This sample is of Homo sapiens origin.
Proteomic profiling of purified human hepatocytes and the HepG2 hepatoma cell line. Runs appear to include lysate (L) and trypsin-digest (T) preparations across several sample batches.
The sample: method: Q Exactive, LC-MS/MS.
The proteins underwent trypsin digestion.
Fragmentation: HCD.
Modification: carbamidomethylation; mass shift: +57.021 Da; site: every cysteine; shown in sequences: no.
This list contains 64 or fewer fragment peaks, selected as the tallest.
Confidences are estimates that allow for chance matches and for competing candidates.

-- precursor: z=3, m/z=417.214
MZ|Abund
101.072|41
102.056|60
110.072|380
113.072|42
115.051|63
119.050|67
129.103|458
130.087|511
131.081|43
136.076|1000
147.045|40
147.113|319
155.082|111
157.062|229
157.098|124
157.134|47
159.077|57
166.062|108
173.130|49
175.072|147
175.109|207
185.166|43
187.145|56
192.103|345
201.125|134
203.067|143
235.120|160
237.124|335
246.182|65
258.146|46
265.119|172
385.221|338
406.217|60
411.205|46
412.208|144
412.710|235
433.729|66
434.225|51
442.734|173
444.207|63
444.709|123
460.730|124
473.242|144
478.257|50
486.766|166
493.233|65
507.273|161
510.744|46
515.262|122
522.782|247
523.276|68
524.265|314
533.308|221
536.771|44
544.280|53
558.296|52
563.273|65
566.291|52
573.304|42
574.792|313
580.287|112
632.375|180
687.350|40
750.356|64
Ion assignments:
m/z 147.113: y1
m/z 533.308: y4
m/z 632.375: y5
m/z 385.221: y6++
m/z 442.734: y7++
m/z 524.265: y8++
m/z 574.792: y9++
m/z 129.103: y1-H2O
m/z 130.087: y1-NH3
m/z 258.146: y2-H2O
m/z 433.729: y7-H2O++
m/z 434.225: y7-NH3++
m/z 515.262: y8-H2O++
m/z 175.109: a2
m/z 411.205: precursor-H2O+++
m/z 173.130: internal VT-CO
m/z 201.125: internal VT
m/z 237.124: internal TY-CO
m/z 265.119: internal TY
m/z 102.056: imm(E)
m/z 110.072: imm(H)
m/z 136.076: imm(Y)
Putative peptide: TTYDHVTREK
How sure: 99%
Modifications: none | Formula: C53H84N16O19 | Monoisotopic mass: 1248.6099 Da | Neutral mass: 1248.620 Da | Residues the ladder does not order: T7-E9